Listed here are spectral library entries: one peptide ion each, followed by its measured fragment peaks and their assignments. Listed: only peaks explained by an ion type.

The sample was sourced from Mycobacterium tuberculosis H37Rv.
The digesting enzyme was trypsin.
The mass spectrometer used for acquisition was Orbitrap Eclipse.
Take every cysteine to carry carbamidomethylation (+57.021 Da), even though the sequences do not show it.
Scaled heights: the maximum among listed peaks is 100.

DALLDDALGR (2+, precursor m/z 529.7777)
143.118 8 int LG-CO
159.076 28 a2
171.113 4 int LG
175.119 16 y1
187.071 27 b2
199.181 14 int LL-CO
227.175 4 int LL
232.141 6 y2
272.163 7 a3
300.156 28 b3
344.145 4 int LDD
345.226 7 y3
416.263 25 y4
513.278 5 y5-H2O
646.318 100 y6
759.402 95 y7
872.486 19 y8
How sure: 0.99

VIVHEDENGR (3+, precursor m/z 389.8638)
110.071 68 immonium H
158.092 14 y1-NH3
175.119 28 y1
185.165 40 a2
209.140 8 int VH-CO
237.135 28 int VH
239.114 7 int HE-CO
249.098 7 int HE-H2O
267.110 15 int HE
346.185 15 y3
350.220 9 int IVH
382.140 8 int HED
419.679 6 y7-H2O^2+
428.683 92 y7^2+
457.215 5 y4-H2O
475.228 31 y4
590.254 41 y5
701.285 21 y6-H2O
719.298 100 y6
856.358 34 y7
How sure: 0.99

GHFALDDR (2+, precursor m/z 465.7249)
167.093 39 a2
175.119 61 y1
195.088 100 b2
290.147 67 y2
342.157 25 b3
589.296 42 y5
736.363 88 y6
How sure: 0.99

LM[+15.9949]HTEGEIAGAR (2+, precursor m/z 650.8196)
110.071 40 immonium H
175.119 15 y1
334.188 16 b3-CH4SO
487.298 17 y5
511.756 72 y10-H2O^2+
618.819 19 precursor-CH4SO^2+
673.362 45 y7
802.404 59 y8
903.449 100 y9
1040.507 63 y10
How sure: 0.99